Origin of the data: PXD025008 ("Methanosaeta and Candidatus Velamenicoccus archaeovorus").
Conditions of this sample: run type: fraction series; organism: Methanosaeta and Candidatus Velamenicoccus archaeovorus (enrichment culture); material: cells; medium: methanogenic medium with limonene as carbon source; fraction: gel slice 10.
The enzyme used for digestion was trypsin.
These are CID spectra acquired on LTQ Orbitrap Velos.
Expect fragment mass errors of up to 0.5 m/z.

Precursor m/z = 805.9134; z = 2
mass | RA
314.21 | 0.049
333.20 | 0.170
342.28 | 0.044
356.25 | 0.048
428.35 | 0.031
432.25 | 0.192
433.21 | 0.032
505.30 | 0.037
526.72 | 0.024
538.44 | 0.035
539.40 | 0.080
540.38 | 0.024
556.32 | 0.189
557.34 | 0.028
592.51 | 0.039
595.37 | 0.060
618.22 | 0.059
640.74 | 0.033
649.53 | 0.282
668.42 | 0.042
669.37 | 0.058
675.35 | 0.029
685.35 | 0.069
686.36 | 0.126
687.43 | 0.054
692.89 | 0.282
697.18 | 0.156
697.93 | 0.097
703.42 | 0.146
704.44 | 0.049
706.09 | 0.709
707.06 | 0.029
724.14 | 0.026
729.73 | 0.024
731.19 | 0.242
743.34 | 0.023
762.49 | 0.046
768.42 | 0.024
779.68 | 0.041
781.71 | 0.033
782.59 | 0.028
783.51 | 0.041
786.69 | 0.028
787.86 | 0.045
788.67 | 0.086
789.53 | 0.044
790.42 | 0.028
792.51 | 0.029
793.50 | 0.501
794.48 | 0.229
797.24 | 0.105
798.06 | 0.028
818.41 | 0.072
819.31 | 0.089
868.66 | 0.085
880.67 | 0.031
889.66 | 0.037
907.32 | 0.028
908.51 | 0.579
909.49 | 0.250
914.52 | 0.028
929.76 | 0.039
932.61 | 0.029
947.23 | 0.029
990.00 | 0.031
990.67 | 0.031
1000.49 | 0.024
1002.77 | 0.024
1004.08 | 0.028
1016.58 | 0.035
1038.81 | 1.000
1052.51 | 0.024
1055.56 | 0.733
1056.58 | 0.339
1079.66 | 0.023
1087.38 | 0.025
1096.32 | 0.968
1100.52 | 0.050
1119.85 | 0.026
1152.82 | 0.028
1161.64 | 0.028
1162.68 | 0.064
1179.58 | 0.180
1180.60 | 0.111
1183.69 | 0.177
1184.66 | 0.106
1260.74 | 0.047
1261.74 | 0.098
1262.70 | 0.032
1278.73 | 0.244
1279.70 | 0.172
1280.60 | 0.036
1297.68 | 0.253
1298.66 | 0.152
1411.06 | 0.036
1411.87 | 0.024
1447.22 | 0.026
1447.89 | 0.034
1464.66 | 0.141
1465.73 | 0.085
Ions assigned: b3 = 314.21, y2 = 333.20, b4 = 428.35, y3 = 432.25, y3 M+1 = 433.21, b5-H2O = 538.44, b5-NH3 = 539.40, b5-NH3 M+1 = 540.38, b5 = 556.32, b5 M+1 = 557.34, y4 = 595.37, y10²⁺ = 649.53, b6-H2O = 685.35, b6-NH3 = 686.36, b6-NH3 M+1 = 687.43, b6 = 703.42, b6 M+1 = 704.44, y11²⁺ = 706.09, y12²⁺ = 762.49, y6 = 793.50, y6 M+1 = 794.48, precursor-H2O²⁺ = 797.24, b7 = 818.41, y7 = 908.51, y7 M+1 = 909.49, b9 = 1016.58, y8 = 1055.56, y8 M+1 = 1056.58, b10-H2O = 1161.64, b10-NH3 = 1162.68, b10 = 1179.58, b10 M+1 = 1180.60, y9 = 1183.69, y9 M+1 = 1184.66, b11-H2O = 1260.74, b11-NH3 = 1261.74, b11-NH3 M+1 = 1262.70, b11 = 1278.73, y10 = 1297.68, y10 M+1 = 1298.66, b12 = 1464.66, b12 M+1 = 1465.73
Best match: SIINQFDPTYVWK
Confidence: 99%
Modified residues: none | Formula: C77H111N17O21 | Matched intensity: 59% | Residues whose order the peaks leave open: P8-T9